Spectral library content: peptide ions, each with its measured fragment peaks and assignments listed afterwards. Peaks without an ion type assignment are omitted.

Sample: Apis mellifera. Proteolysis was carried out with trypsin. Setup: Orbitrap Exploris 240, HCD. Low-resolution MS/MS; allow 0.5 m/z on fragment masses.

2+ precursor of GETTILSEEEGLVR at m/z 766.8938
159.15 39 a2
169.20 15 b2-H2O
175.26 66 y1
187.19 100 b2
257.23 13 y2-NH3
270.16 39 b3-H2O
274.28 14 y2
288.17 29 b3
371.25 77 b4-H2O
389.26 15 b4
444.34 40 y4
484.31 27 b5-H2O
573.38 36 y5
574.38 18 y5 M+1
702.50 24 y6 or b7
831.47 23 y7 or b8
918.52 100 y8
1014.68 14 y9-NH3
1031.64 93 y9
Certainty: 99%

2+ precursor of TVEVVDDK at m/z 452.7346
129.14 18 y1-H2O
147.22 16 y1
173.17 100 a2
183.19 6 b2-H2O
201.24 26 b2
244.19 4 y2-H2O
262.23 40 y2
330.22 6 b3
359.26 3 y3-H2O
377.20 19 y3
378.17 4 y3 M+1
476.30 15 y4
477.27 4 y4 M+1
575.29 5 y5
576.35 2 y5 M+1
686.38 3 y6-H2O
704.42 11 y6
705.44 4 y6 M+1
Certainty: 99%

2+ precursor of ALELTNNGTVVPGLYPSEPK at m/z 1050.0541
147.19 8 y1
157.21 29 a2
185.15 39 b2
226.22 11 y2-H2O
227.18 12 y2-NH3
244.22 57 y2
286.23 7 a3
314.26 47 b3
355.25 13 y3-H2O
399.33 6 a4
427.30 10 b4
443.29 8 y4-NH3
460.22 7 y4
528.35 8 b5
539.33 11 y5-H2O
557.39 97 y5
558.36 20 y5 M+1
720.47 28 y6
721.40 10 y6 M+1
890.53 6 y8
987.60 100 y9
988.57 37 y9 M+1
1086.68 25 y10
1087.64 7 y10 M+1
1185.78 7 y11
1343.86 9 y13
Certainty: 99%

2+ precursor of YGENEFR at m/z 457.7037
175.34 53 y1
193.24 19 a2
221.24 23 b2
304.28 6 y2-H2O
305.28 19 y2-NH3
322.33 49 y2
433.32 11 y3-H2O
451.31 12 y3
548.31 11 y4-NH3
565.36 36 y4
566.34 9 y4 M+1
676.43 7 y5-H2O
694.41 24 y5
695.41 9 y5 M+1
734.38 11 y6-NH3
751.42 100 y6
752.41 41 y6 M+1
Certainty: 99%